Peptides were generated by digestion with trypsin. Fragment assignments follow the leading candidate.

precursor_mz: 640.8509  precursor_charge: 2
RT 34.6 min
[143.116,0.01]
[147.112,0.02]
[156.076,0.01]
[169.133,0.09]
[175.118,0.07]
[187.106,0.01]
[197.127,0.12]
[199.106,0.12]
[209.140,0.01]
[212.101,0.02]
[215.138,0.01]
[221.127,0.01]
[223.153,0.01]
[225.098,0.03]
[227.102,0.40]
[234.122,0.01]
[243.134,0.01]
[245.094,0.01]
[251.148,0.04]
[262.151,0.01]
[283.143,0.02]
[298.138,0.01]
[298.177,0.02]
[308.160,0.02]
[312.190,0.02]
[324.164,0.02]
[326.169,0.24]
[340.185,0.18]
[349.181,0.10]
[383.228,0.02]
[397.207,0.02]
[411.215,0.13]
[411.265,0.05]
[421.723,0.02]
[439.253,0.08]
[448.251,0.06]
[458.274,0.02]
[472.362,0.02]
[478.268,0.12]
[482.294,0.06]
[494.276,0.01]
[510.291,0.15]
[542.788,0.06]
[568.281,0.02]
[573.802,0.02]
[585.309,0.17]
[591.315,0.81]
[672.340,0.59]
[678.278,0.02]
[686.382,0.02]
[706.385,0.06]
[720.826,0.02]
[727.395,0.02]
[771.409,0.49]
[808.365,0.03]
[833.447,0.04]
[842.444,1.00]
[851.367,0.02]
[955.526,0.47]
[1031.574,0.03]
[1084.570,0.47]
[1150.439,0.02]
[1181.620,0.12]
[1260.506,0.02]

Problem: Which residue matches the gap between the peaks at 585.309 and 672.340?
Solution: Spacing 87.031 -> serine (S), residue mass 87.032.

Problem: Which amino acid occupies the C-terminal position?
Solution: R = arginine.

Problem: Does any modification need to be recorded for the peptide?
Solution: No modification to report.

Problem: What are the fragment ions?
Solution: 169.133 [a2]; 175.118 [y1]; 187.106 [int. VS]; 197.127 [b2]; 199.106 [int. PE-CO]; 215.138 [int. EI-CO]; 225.098 [int. SH]; 227.102 [int. PE]; 243.134 [int. EI]; 262.151 [y2]; 298.177 [a3]; 308.160 [b3-H2O]; 324.164 [int. VSH]; 326.169 [b3]; 340.185 [int. PEI]; 349.181 [y3]; 421.723 [y8(2+)]; 439.253 [b4]; 448.251 [y4]; 478.268 [y9(2+)]; 482.294 [a5]; 510.291 [b5]; 542.788 [y10(2+)]; 568.281 [y5-NH3]; 585.309 [y5]; 591.315 [y11(2+)]; 672.340 [y6]; 771.409 [y7]; 833.447 [b8]; 842.444 [y8]; 955.526 [y9]; 1084.570 [y10]; 1181.620 [y11]

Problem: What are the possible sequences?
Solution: VPEIAVSHVSSR [99%]

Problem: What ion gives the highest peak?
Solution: The peak at m/z 842.444 is the ion y8, which here means the last 8 residues (AVSHVSSR), charge 1+.